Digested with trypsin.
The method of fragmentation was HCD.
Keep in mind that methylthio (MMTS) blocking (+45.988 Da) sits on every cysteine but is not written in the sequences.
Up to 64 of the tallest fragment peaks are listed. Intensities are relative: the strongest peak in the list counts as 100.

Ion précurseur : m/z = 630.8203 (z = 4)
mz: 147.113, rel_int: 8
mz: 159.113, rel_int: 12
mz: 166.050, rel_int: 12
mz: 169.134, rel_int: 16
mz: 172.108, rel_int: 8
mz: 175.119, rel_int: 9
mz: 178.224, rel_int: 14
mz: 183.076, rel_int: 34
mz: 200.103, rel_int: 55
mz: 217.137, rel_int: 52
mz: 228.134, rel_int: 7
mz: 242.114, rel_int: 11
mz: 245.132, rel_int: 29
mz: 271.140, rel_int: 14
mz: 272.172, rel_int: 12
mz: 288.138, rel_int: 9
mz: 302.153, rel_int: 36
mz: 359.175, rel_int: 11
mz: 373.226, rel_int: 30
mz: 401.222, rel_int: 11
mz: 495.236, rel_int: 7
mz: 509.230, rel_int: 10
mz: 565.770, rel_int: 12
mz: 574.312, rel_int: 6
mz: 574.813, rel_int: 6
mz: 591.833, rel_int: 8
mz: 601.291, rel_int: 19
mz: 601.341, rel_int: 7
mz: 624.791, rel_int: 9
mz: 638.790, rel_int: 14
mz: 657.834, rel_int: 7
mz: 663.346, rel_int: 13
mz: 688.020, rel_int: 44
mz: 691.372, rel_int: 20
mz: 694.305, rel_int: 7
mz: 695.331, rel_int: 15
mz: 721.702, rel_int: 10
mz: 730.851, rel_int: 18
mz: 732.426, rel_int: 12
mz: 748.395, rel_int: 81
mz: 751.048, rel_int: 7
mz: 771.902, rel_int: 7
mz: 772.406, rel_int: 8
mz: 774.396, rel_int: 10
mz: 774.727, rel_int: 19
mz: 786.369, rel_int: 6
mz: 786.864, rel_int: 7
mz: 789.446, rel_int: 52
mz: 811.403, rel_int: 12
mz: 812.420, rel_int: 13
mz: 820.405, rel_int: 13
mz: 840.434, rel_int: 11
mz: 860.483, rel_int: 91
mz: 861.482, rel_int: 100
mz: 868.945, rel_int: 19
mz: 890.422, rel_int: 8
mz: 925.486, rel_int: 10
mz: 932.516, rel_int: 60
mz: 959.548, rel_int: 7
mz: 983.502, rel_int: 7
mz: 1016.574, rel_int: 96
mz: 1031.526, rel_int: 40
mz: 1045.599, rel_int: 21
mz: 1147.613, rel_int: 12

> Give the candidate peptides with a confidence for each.
AQASTPDLGHSSWHLALGGGTVTTR
Conf.: confident, 99%
Competing matches: none close

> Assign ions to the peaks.
172.108 → a2
175.119 → y1
183.076 → b2-NH3
200.103 → b2
228.134 → internal LGG
271.140 → b3
591.833 → y12^2+
688.020 → y20^3+
691.372 → y7
721.702 → y21^3+
748.395 → y8
771.902 → y15^2+
772.406 → y15^2+ M+1
774.396 → y23^3+
774.727 → y23^3+ M+1
786.369 → b15-NH3^2+
786.864 → b15-NH3^2+ M+1
840.434 → y16^2+
861.482 → y9
868.945 → y17^2+
925.486 → y18^2+
932.516 → y10
1031.526 → y20^2+
1045.599 → y11

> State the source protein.
G patch domain-containing protein 1 (Gpatch1, Q9DBM1), residues 475 to 499.

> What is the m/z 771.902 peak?
You are looking at y15^2+ at m/z 771.902, which corresponds to the last 15 residues (SSWHLALGGGTVTTR), charge 2+.